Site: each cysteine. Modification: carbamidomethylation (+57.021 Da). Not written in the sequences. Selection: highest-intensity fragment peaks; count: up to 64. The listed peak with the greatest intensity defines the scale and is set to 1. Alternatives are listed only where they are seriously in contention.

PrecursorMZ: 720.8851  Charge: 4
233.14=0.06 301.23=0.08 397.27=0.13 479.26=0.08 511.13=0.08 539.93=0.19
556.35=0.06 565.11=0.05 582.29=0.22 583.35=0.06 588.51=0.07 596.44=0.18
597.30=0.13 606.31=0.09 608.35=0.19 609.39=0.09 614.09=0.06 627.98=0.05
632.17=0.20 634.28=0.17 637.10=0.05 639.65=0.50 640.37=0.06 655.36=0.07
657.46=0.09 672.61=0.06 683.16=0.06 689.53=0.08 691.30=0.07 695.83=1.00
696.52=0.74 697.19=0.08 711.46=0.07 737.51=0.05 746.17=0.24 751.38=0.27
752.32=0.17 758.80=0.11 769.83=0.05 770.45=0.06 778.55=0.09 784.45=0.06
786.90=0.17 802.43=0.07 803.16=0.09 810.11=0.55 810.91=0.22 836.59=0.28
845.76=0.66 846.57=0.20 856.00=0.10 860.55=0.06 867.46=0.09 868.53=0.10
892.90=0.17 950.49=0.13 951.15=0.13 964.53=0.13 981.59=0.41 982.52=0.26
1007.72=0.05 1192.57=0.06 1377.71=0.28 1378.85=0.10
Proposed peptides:
#1 LFFAESTANPLADILDVPAVAAVAHEAK [90%]
Mods: none | Chemical formula: C132H206N32O40 | Monoisotopic mass: 2879.5069 Da | Intensity explained: 53% | Backbone bonds with an ion: 9 of 27 | Precursor neutral mass: 2879.511 Da | Order not fixed by the main ion series: L1-A4, S6-A8, P10-L11, D16-K28
Marked peaks:
- 639.65: y13++
- 810.11: y16++
- 845.76: y17++
- 950.49: y19++
- 634.28: y19+++
- 1007.72: y20++
- 758.80: y23+++
- 479.26: b4
- 608.35: b5
- 867.46: b8
- 981.59: b9
- 1377.71: b13
- 689.53: b13++
- 746.17: b14++
- 802.43: b15++
- 836.59: y17-H2O++
- 964.53: b9-NH3
- 233.14: a2
- 695.83: y14++ or y21+++
- 778.55: y8-H2O or b7-H2O
- 609.39: b5 isotope
- 982.52: b9 isotope
- 1378.85: b13 isotope

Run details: Species sampled: Cutibacterium granulosum DSM 20700. Peptides were generated by digestion with trypsin. Peptides were fragmented with CID and the spectra were recorded on Orbitrap Fusion Lumos. The fragment scans are low resolution (about ±0.5 m/z).